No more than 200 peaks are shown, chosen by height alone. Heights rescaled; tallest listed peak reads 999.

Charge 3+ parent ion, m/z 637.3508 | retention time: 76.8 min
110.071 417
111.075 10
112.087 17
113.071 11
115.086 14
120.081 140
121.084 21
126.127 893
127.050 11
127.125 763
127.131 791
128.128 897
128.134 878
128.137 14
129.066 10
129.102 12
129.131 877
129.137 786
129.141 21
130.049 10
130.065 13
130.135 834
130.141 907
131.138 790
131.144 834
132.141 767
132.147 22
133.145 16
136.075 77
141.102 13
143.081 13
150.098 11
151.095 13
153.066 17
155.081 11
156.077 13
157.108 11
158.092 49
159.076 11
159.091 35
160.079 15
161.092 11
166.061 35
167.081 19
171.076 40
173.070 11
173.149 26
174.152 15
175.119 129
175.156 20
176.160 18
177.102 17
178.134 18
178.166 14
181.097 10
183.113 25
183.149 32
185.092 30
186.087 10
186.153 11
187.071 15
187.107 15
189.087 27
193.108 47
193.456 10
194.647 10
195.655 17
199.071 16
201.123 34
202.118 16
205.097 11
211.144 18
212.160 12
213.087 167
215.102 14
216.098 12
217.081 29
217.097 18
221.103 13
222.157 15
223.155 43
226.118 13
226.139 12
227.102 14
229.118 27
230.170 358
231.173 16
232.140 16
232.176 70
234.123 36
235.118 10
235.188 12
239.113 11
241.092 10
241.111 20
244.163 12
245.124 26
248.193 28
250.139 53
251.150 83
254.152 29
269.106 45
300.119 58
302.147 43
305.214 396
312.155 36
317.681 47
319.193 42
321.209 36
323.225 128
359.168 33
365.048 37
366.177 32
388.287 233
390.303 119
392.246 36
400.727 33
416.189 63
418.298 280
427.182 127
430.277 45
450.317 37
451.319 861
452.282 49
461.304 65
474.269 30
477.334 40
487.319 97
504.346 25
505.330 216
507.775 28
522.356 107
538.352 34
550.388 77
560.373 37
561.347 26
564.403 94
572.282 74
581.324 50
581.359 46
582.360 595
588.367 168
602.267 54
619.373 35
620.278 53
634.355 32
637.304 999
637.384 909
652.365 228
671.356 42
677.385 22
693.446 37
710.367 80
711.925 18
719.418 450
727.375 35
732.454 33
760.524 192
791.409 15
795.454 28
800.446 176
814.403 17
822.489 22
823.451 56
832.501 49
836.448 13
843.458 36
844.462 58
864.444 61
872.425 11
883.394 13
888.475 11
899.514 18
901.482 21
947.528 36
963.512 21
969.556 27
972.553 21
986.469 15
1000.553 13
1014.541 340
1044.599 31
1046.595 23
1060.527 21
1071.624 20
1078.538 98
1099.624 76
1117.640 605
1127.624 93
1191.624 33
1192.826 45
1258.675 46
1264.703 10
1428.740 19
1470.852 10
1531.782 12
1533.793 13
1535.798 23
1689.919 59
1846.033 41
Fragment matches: 130.141 = tag reporter, 128.128 = tag reporter, 126.127 = tag reporter, 128.134 = tag reporter, 129.131 = tag reporter, 451.319 = y1, 130.135 = tag reporter, 131.144 = tag reporter, 127.131 = tag reporter, 131.138 = tag reporter, 129.137 = tag reporter, 132.141 = tag reporter, 127.125 = tag reporter, 582.360 = y2, 719.418 = y3, 110.071 = imm(H), 305.214 = cleaved tag, 1014.541 = b7-CH4SO, 418.298 = b1, 652.365 = b3, 505.330 = b2, 800.446 = b5-CH4SO, 588.367 = b3-CH4SO, 427.182 = internal-PDVD, 390.303 = a1, 1078.538 = b7, 487.319 = b2-H2O, 1127.624 = b8-CH4SO, 864.444 = b5, 832.501 = y4, 1258.675 = y8, 477.334 = a2, 947.528 = y5, 312.155 = internal-PDV, 1191.624 = b8, 366.177 = internal-DLH, 634.355 = b3-H2O, 474.269 = y5 2+, 1046.595 = y6, 132.147 = tag reporter, 1060.527 = b7-H2O, 963.512 = b6, 129.141 = tag reporter, 1428.740 = y10-CH4SO, 899.514 = b6-CH4SO, 133.145 = tag reporter, 128.137 = tag reporter, 836.448 = a5, 111.075 = imm(H) iso1
Shortlist:
1) [+304.2071]-ISM[+15.9949]PDVDLHMK[+304.2071] (0.99)
Mods: a TMTpro tag on the N-terminus, oxidation on M3 and a TMTpro tag on K11; Elemental formula: C71[13C]14H142N16[15N]4O24S2; Monoisotopic mass: 1909.0298 Da; Precursor mass error: +0.4 ppm; Organism: Mus musculus

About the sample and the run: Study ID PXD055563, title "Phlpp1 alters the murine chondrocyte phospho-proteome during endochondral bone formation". The sample under study is from Mus musculus. Sample conditions: material: chondrocytes; extract: total protein (unenriched); fraction: 05. Peptides were produced with trypsin as the protease. Acquisition instrument: Orbitrap Fusion Lumos.